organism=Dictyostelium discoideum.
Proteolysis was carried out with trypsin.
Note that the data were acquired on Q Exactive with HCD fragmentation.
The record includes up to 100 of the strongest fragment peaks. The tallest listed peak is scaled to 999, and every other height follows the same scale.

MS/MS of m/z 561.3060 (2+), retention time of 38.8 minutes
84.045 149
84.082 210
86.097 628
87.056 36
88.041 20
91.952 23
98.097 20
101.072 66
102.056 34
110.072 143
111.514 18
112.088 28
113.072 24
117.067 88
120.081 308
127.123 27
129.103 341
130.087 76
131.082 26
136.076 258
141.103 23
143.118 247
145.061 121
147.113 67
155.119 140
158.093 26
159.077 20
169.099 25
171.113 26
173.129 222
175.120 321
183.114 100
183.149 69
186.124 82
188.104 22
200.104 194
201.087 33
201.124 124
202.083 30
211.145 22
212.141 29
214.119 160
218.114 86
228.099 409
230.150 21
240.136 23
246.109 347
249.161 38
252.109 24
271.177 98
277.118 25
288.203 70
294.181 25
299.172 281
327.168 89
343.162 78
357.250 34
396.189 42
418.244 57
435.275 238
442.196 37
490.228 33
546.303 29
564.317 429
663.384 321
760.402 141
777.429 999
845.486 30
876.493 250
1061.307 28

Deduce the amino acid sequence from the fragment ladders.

A neutral mass of 1120.597 Da follows from the precursor at m/z 561.3060 with charge 2+.

y series, read from the C-terminus, starting from water plus a proton (19.018):
y1 175.120: +156.102 = R
y2 288.203: +113.083 = L/I
y3 435.275: +147.072 = F
y4 564.317: +129.042 = E
y5 663.384: +99.067 = V
y6 777.429: +114.045 = N
y7 876.493: +99.064 = V
Last y ion to whole peptide (MH+): 245.11 = a gap (residues unknown)

Stepping through the b ions from the N-terminus, beginning from a proton (1.007):
b2 145.061: +144.054 = a gap that could be G + S
b3 246.109: +101.048 = T

So far the sequence reads [144.054]TVNVEFLR, with masses in place of the unread parts. Leu and Ile weigh the same, so both are written L.

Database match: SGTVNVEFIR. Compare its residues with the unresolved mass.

SG weighs 144.053, for the gap of 144.054.
Total: 1120.588 Da calculated, 1120.597 Da from the precursor.

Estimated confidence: confident
Ion assignments:
y6	777.43
immonium L/I	86.10
y4	564.32
b3-H2O	228.10
b3	246.11
y1	175.12
y5	663.38
immonium F	120.08
y7	876.49
y3	435.28
int TV-CO	173.13
int VN	214.12
immonium E-H2O	84.05
y6-NH3	760.40
int TV	201.12
b2	145.06
int TV-H2O	183.11
y2-NH3	271.18
b4-H2O	327.17
a2	117.07
a3	218.11
int VN-CO	186.12
int NVE	343.16
y2	288.20
y3-NH3	418.24
b5-NH3	442.20
immonium N	87.06
immonium E	102.06
int NVEF	490.23
y4-H2O	546.30
immonium R-NH3	112.09
y1-NH3	158.09
int GT-CO	131.08
int EF	277.12
int GT	159.08